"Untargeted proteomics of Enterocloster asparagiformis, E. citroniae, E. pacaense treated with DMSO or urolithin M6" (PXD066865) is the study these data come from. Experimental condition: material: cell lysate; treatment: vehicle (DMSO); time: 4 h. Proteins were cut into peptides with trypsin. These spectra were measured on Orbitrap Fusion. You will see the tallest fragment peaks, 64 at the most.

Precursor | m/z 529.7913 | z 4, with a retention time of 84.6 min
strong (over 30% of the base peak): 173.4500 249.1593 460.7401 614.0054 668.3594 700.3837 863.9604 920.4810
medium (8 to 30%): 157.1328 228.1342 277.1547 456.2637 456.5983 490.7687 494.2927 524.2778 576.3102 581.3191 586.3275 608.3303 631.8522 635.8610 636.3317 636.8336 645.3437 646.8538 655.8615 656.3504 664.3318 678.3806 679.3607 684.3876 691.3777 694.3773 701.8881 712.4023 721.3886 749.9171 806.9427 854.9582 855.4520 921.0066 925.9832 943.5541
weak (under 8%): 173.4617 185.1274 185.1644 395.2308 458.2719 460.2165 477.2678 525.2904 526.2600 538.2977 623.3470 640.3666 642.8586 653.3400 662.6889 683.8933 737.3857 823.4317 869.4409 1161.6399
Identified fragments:
y(3) +FTK 395.2308
y(4) +E 524.2778
y(5) +V 623.3470
y(6) +A 694.3773
y(7) +E 823.4317
y(8) +P 920.4810
y(8)++ 460.7401
y(10) +IK 1161.6399
y(11)++ +T 631.8522
y(12)++ +H 700.3837
y(13)++ +V 749.9171
y(14)++ +N 806.9427
y(14)+++ 538.2977
y(15)++ +N 863.9604
y(15)+++ 576.3102
y(16)+++ +I 614.0054
y(17)+++ +Y 668.3594
b(2) +IY 277.1547
y(12)-H2O++ 691.3777
y(15)-H2O++ 854.9582
y(15)-NH3++ 855.4520
b(16)-H2O++ 925.9832
a(2) 249.1593
prec-H2O++++ 525.2904
internal-IN 228.1342
Candidates:
1) IYINNVHTIKPEAVEFTK [0.99]
Modified residues: none
Chemical formula: C98H154N24O28
Intensity explained: 58%
Bonds covered: 14 of 17
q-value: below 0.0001
Source protein: DUF47 family protein (ABID13_004935, A0A3E2V5E5)
Location: 98-115
Organism: Enterocloster citroniae
Order not fixed by the main ion series: I9-K10, F16-K18